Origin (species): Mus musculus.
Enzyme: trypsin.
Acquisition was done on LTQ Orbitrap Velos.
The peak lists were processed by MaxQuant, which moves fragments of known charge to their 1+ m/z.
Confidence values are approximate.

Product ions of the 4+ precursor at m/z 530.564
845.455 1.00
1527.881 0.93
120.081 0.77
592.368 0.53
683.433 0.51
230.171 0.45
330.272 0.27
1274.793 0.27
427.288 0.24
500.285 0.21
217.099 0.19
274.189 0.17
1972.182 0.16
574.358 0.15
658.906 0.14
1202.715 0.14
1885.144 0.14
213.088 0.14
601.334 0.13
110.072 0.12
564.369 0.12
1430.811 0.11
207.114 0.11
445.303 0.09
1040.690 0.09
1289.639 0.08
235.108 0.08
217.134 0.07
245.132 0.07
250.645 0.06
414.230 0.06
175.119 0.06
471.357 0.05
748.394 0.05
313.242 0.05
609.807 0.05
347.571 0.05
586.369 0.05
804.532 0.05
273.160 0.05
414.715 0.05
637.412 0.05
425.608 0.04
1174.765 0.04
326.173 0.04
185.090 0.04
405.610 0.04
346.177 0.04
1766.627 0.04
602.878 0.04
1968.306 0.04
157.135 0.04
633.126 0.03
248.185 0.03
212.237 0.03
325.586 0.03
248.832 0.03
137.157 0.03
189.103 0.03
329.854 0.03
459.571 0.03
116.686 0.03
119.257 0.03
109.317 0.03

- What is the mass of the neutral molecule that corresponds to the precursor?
  M = (m/z − 1.00728) × 4 = 2118.227 Da.

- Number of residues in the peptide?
  14 amino acid residues.

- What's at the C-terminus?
  R (arginine).

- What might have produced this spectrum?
  FSK[TMT6plex]PDLK[TMT6plex]PFTPEVR (prob. 0.99)

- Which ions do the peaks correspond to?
  imm. F 120.081, y1 175.119, a2 207.114, int. PD 213.088, b2-H2O 217.099, int. PF-CO 217.134, intact tag 230.171, b2 235.108, int. PF 245.132, y4++ 250.645, y2 274.189, int. PDL 326.173, int. PFT 346.177, y7-H2O++ 414.230, y7-NH3++ 414.715, b7+++ 425.608, y4 500.285, a3 564.369, b3-H2O 574.358, b3 592.368, y5 601.334, int. K[TMT6plex]PDL 683.433, y6 748.394, y7 845.455, y8 1202.715, b7 1274.793, y11 1527.881, y12 1885.144, y13 1972.182

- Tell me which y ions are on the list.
  y1, y2, y4, y5, y6, y7, y8, y11, y12 and y13.

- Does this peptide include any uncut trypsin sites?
  None present.

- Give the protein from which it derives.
  Microtubule-associated protein 1A (Map1a, Q9QYR6), residues 459 to 472.